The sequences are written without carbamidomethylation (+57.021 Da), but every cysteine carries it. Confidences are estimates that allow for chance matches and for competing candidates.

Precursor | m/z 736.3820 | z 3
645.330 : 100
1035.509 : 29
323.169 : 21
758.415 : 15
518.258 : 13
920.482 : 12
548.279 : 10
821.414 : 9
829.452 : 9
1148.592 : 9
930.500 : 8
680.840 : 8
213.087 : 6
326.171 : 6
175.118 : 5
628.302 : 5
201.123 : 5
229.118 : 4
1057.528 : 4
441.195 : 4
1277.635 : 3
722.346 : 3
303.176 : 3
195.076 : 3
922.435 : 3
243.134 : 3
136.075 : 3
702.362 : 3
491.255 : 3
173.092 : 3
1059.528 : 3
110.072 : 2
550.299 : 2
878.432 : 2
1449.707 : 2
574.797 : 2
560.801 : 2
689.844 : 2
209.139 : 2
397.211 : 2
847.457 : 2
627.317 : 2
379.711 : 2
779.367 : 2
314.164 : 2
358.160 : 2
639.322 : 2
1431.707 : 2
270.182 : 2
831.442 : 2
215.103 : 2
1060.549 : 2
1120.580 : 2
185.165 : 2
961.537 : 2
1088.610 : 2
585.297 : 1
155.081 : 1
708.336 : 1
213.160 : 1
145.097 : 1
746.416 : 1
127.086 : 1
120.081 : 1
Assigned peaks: 645.330 is y6, 1035.509 is b10, 323.169 is y6++, 758.415 is y7, 518.258 is b10++, 920.482 is b9, 548.279 is y5, 821.414 is b8, 829.452 is y8, 1148.592 is b11, 930.500 is y9, 680.840 is b13-H2O++, 175.118 is y1, 628.302 is y6-NH3, 201.123 is int(DL-CO), 229.118 is int(DL), 1277.635 is b12, 722.346 is b7, 303.176 is y2, 243.134 is int(LE), 491.255 is y4, 173.092 is int(TA), 110.072 is immonium H, 550.299 is b5, 1449.707 is b14, 574.797 is b11++, 689.844 is b13++, 627.317 is y6-H2O, 379.711 is y7++, 314.164 is y6-H2O++, 358.160 is int(DLE), 639.322 is b12++, 1431.707 is b14-H2O, 215.103 is int(DV), 155.081 is int(PG), 145.097 is int(TA-CO), 127.086 is int(PG-CO)
ID: LGLEHGDVVDLETALPGSTQR
How sure: 99%
Also possible: none found
Chemical formula: C94H155N27O34
Monoisotopic mass: 2206.1230 Da
Precursor mass error: +0.5 ppm
Explained intensity: 83%
Bonds covered: 14 of 20
Neutral mass: 2206.124 Da
Residues the ladder does not order: L1-H5, G6-D7, S18-T19

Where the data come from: The proteins underwent trypsin digestion. Instrument: Q Exactive; fragmentation: HCD.